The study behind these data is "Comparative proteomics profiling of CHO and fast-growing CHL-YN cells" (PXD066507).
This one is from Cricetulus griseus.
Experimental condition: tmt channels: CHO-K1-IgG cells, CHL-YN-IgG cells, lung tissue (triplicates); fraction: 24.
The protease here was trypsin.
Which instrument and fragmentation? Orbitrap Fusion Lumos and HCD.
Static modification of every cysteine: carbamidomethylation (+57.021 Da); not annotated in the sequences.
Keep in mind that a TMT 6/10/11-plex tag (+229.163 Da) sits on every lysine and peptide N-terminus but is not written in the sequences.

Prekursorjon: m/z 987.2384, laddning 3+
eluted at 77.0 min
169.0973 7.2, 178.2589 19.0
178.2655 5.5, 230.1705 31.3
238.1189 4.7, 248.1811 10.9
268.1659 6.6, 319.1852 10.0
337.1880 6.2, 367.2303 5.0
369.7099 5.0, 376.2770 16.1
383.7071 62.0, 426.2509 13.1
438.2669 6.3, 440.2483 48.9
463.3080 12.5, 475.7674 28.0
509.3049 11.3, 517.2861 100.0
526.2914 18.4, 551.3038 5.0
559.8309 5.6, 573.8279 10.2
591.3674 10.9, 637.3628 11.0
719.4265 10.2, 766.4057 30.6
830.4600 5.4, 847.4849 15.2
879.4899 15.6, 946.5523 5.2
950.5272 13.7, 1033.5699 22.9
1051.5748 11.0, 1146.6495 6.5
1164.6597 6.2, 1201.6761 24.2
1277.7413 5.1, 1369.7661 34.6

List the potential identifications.
HAAQELATLLLSLPAPASVQQQSK
Confidence: very high, 99%

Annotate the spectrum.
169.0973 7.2 internal PA, 178.2589 19.0 unassigned
178.2655 5.5 unassigned, 230.1705 31.3 cleaved tag
238.1189 4.7 unassigned, 248.1811 10.9 unassigned
268.1659 6.6 unassigned, 319.1852 10.0 b4++
337.1880 6.2 internal PAPA, 367.2303 5.0 b1
369.7099 5.0 unassigned, 376.2770 16.1 y1
383.7071 62.0 b5++, 426.2509 13.1 unassigned
438.2669 6.3 b2, 440.2483 48.9 b6++
463.3080 12.5 y2, 475.7674 28.0 b7++
509.3049 11.3 b3, 517.2861 100.0 unassigned
526.2914 18.4 b8++, 551.3038 5.0 unassigned
559.8309 5.6 unassigned, 573.8279 10.2 b9-H2O++
591.3674 10.9 y3, 637.3628 11.0 b4
719.4265 10.2 y4, 766.4057 30.6 b5
830.4600 5.4 y5-NH3, 847.4849 15.2 y5
879.4899 15.6 b6, 946.5523 5.2 y6
950.5272 13.7 b7, 1033.5699 22.9 unassigned
1051.5748 11.0 b8, 1146.6495 6.5 b9-H2O
1164.6597 6.2 b9, 1201.6761 24.2 y9
1277.7413 5.1 b10, 1369.7661 34.6 y11

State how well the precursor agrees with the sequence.
From the calculated m/z, 987.2375, an error of +0.9 ppm follows.